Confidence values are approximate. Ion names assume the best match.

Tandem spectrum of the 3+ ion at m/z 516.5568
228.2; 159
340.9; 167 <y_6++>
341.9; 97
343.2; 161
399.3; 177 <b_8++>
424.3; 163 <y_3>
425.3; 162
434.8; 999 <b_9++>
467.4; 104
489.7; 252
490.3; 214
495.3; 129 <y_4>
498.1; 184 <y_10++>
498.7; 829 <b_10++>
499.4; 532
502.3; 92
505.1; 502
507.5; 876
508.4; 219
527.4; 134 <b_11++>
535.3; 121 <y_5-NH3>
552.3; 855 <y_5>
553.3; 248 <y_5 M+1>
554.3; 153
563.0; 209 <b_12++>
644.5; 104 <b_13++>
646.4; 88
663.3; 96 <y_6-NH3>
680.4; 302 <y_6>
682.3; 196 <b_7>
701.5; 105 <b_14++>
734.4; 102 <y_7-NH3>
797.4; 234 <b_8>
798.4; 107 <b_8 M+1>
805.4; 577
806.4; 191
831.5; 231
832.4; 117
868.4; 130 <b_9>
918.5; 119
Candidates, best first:
1) HPGDFGADAQGAM[Dioxidation]NK (very likely, 90%)
PTMs: dioxidation on M13
Formula: C63H94N20O24S
Mass error: +1.0 ppm
Intensity explained: 54%
Cleavages seen: 9 of 14
Stretches of unproven order: H1-F5, G6-A7

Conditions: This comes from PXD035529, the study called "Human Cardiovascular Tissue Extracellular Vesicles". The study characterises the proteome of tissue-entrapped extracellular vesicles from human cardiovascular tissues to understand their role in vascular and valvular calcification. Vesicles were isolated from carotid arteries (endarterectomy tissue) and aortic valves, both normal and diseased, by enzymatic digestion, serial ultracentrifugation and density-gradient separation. Experimental condition: organism: Homo sapiens; material: carotid artery tissue extracellular vesicles. Cleaved with trypsin. The instrument was Orbitrap Fusion Lumos, and the fragmentation method was CID. The fragment scans are low resolution (about ±0.5 m/z).